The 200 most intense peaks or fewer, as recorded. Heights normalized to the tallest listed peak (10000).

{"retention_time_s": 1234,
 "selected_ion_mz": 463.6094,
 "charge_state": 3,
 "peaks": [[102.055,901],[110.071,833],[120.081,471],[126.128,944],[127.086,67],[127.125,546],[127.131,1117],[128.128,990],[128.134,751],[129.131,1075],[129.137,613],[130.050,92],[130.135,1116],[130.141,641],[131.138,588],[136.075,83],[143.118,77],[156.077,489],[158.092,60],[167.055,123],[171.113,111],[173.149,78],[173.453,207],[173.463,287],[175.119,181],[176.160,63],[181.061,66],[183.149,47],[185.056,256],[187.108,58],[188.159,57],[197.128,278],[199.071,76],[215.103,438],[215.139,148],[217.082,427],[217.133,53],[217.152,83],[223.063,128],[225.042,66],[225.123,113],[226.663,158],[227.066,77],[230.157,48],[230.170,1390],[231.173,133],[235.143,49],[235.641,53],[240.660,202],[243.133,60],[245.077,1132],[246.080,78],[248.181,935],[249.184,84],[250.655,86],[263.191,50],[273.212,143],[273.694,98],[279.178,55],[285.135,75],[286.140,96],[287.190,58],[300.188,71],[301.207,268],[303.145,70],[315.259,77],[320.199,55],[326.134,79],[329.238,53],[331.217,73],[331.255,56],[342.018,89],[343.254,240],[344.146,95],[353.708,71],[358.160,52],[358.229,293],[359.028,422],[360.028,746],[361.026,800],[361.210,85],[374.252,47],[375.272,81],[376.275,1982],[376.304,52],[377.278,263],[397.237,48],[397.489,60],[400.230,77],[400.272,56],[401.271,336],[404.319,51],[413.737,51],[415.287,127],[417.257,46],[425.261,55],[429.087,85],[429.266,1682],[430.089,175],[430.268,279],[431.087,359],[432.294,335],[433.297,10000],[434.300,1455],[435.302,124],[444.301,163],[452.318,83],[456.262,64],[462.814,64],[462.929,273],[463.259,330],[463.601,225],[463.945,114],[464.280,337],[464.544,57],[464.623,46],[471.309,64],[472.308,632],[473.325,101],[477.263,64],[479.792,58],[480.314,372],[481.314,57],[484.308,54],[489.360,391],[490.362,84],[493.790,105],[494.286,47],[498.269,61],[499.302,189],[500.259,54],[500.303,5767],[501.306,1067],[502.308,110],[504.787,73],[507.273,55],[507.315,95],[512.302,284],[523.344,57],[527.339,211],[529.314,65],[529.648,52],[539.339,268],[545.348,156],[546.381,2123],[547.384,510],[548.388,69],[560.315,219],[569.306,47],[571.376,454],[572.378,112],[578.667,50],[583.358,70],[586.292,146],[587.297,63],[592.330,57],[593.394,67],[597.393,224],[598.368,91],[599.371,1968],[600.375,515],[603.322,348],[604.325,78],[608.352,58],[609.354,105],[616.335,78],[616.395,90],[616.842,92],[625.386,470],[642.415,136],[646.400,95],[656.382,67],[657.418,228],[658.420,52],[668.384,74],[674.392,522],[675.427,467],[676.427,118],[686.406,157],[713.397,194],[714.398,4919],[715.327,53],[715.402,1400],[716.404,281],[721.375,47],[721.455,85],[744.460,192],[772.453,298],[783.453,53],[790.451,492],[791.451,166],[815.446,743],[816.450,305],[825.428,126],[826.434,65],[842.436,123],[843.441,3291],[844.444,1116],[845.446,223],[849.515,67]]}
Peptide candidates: {"[TMT6plex]-AGAAVDELGK[TMT6plex]": "high, 99%"}
PTMs: a TMT 6/10/11-plex tag on the N-terminus and a TMT 6/10/11-plex tag on K10
Chemical formula: C55[13C]8H107N13[15N]2O19
Theoretical neutral mass: 1387.8077 Da
Bonds covered: 9 of 9
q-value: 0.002
Observed mass: 1387.806 Da
Specificity: one end was not made by the enzyme
Stretches of unproven order: none
Explained peaks:
E immonium: 102.055
reporter: 126.128
reporter: 127.125
reporter: 127.131
reporter: 128.128
reporter: 128.134
reporter: 129.131
reporter: 129.137
reporter: 130.135
reporter: 130.141
reporter: 131.138
int. AV-CO: 143.118
int. AV: 171.113
int. VD-CO: 187.108
int. VD: 215.103
int. EL-CO: 215.139
int. DE-CO: 217.082
y2++: 217.152
int. EL-H2O: 225.123
int. DE-H2O: 227.066
whole tag: 230.170
whole tag isotope: 231.173
int. EL: 243.133
int. DE: 245.077
int. DE isotope: 246.080
a1+: 273.212
y3++: 273.694
int. AVD: 286.140
b1+: 301.207
int. VDE-H2O: 326.134
int. VDE: 344.146
int. DEL: 358.160
b2+: 358.229
y1+: 376.275
y1+ isotope: 377.278
a3+: 401.271
y2-H2O+: 415.287
b3+: 429.266
b3+ isotope: 430.268
y2+: 433.297
y2+ isotope: 434.300
y2+ 2nd isotope: 435.302
a4+: 472.308
b4+: 500.303
b4+ isotope: 501.306
b4+ 2nd isotope: 502.308
y3+: 546.381
y3+ isotope: 547.384
y3+ 2nd isotope: 548.388
a5+: 571.376
a5+ isotope: 572.378
b5+: 599.371
b5+ isotope: 600.375
y4-H2O+: 657.418
y4-H2O+ isotope: 658.420
y4+: 675.427
y4+ isotope: 676.427
a6+: 686.406
b6+: 714.398
b6+ isotope: 715.402
b6+ 2nd isotope: 716.404
y5+: 790.451
y5+ isotope: 791.451
a7+: 815.446
a7+ isotope: 816.450
b7-H2O+: 825.428
b7-H2O+ isotope: 826.434
b7+: 843.441
b7+ isotope: 844.444
b7+ 2nd isotope: 845.446

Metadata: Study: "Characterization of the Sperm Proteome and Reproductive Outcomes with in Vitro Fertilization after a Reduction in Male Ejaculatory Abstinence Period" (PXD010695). Source organism: Homo sapiens. Experimental condition: material: sperm from semen; clinical group: normal. Proteins were cut into peptides with trypsin. Instrument: Orbitrap Fusion (fragmentation by HCD).